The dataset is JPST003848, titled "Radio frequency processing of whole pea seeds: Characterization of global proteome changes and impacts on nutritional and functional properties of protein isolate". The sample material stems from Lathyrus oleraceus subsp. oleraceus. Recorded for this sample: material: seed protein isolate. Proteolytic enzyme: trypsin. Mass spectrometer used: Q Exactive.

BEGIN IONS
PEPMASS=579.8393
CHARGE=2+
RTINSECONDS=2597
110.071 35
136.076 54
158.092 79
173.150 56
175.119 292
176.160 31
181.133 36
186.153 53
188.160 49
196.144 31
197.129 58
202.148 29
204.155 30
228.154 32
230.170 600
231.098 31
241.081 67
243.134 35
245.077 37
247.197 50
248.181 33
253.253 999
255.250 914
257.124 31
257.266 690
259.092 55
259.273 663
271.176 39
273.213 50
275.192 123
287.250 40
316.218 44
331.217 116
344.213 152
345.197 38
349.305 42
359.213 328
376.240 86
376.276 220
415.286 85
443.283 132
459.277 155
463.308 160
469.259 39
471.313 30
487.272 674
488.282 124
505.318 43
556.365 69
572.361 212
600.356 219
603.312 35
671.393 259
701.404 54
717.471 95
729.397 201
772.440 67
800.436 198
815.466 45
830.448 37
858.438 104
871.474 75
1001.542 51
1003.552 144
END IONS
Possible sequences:
1. [+229.1629]-NVIDEAIR (confidence 99%)
Elemental formula: C47[13C]4H88N13[15N]O16 | Calculated monoisotopic mass: 1157.6607 Da | Intensity explained: 24% | Bonds covered: 7 of 7 | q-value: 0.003 | Source protein: phosphoglucomutase (alpha-D-glucose-1,6-bisphosphate-dependent) (KIW84_064953, A0A9D5A9R0) | Location: 433-440
Peak identities: 158.092 y1-NH3 | 175.119 y1 | 230.170 intact tag | 271.176 y2-NH3 | 316.218 a1 | 344.213 b1 | 415.286 a2 | 443.283 b2 | 488.282 y4 | 556.365 b3 | 603.312 y5 | 671.393 b4 | 772.440 a5 | 800.436 b5 | 815.466 y7 | 871.474 b6